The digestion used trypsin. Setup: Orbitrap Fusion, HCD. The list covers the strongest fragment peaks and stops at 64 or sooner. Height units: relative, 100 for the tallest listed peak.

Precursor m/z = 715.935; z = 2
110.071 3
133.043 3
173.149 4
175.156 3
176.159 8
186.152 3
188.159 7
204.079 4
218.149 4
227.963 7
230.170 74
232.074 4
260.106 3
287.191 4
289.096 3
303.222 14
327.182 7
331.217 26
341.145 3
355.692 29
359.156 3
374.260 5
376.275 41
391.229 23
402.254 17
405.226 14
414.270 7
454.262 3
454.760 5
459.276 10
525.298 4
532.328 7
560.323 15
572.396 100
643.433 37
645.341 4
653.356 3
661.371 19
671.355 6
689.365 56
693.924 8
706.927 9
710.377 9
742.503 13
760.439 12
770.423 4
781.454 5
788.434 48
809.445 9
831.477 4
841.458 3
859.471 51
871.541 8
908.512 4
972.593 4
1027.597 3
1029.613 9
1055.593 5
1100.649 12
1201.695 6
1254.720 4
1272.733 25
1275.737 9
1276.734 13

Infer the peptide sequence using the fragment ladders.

The precursor has m/z 715.935 and charge 2+, which gives a neutral mass of 1429.855 Da.

Reading from the C-terminal end, the y series starts at water plus a proton (19.018):
y1 376.275: +357.257 = K(+229.16)
y3 572.396: +196.121 = perhaps P + V (order unknown)
y4 643.433: +71.037 = A
y5 742.503: +99.070 = V
y6 871.541: +129.038 = E
y7 972.593: +101.052 = T
y8 1029.613: +57.020 = G
y9 1100.649: +71.036 = A
What remains between the final y ion and the whole peptide (MH+)? 330.21 = T with the terminal +229.16

Here is the b series, read from the N-terminus and starting from a proton (1.007):
b1 331.217: +330.210 = T with the terminal +229.16
b2 402.254: +71.037 = A
b3 459.276: +57.022 = G
b4 560.323: +101.047 = T
b5 689.365: +129.042 = E
b6 788.434: +99.069 = V
b7 859.471: +71.037 = A
b9 1055.593: +196.122 = perhaps P + V (order unknown)
From: last b ion; to: whole peptide (MH+ - H2O); difference: 357.26 = K(+229.16)

Result: (tmt)-TAGTEVA(196.122 Da)K(tmt), incomplete where a mass is shown.

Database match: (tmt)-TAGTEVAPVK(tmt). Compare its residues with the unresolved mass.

Gap 196.122 -> PV (196.121)
Total: 1429.855 Da calculated, 1429.855 Da from the precursor.

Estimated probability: 99%
Peak assignments: 230.170 cleaved tag; 303.222 a1; 331.217 b1; 359.156 int. AGTE; 374.260 a2; 376.275 y1; 402.254 b2; 459.276 b3; 532.328 a4; 560.323 b4; 572.396 y3; 643.433 y4; 661.371 a5; 671.355 b5-H2O; 689.365 b5; 706.927 prec-H2O++; 742.503 y5; 760.439 a6; 770.423 b6-H2O; 788.434 b6; 831.477 a7; 841.458 b7-H2O; 859.471 b7; 871.541 y6; 972.593 y7; 1027.597 a9; 1029.613 y8; 1055.593 b9; 1100.649 y9